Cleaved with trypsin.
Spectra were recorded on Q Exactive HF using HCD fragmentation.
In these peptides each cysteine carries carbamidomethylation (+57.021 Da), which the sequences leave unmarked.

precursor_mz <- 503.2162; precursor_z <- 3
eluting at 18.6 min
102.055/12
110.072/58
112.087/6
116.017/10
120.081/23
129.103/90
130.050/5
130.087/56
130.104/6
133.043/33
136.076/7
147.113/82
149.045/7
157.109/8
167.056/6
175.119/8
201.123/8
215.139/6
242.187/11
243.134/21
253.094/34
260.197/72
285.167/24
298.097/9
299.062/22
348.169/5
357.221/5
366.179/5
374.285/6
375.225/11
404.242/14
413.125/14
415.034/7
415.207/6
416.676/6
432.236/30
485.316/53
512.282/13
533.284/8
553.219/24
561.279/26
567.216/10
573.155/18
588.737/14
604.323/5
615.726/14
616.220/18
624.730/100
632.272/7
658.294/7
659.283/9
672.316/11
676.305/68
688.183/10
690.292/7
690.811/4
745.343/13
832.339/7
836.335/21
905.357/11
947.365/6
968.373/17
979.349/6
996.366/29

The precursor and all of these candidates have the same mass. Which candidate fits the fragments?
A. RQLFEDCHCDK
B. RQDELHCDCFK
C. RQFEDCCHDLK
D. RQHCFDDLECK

Result: C, RQFEDCCHDLK. Matching b and y ions: 2 for A, 2 for B, 16 for C and 2 for D.

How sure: near certain, 99%
Fragment annotation:
624.730	b_9++
129.103	y_1-H2O
147.113	y_1
260.197	y_2
676.305	b_5
110.072	H immonium
130.087	y_1-NH3
253.094	internal HD
133.043	C(cam) immonium
432.236	b_3
996.366	b_7
561.279	b_4
285.167	b_2
120.081	F immonium
836.335	b_6
573.155	internal DCCH
616.220	b_9-NH3++
968.373	a_7
404.242	a_3
413.125	internal CHD
615.726	b_9-H2O++
512.282	y_4
102.055	E immonium
242.187	y_2-H2O
672.316	y_5
375.225	y_3
567.216	b_8++
659.283	b_5-NH3
298.097	internal CH
533.284	a_4
658.294	b_5-H2O
832.339	y_6
130.104	y_1-H2O 13C
415.207	b_3-NH3
416.676	y_6++
112.087	R-NH3 immonium
947.365	y_7
979.349	b_7-NH3
366.179	internal HDL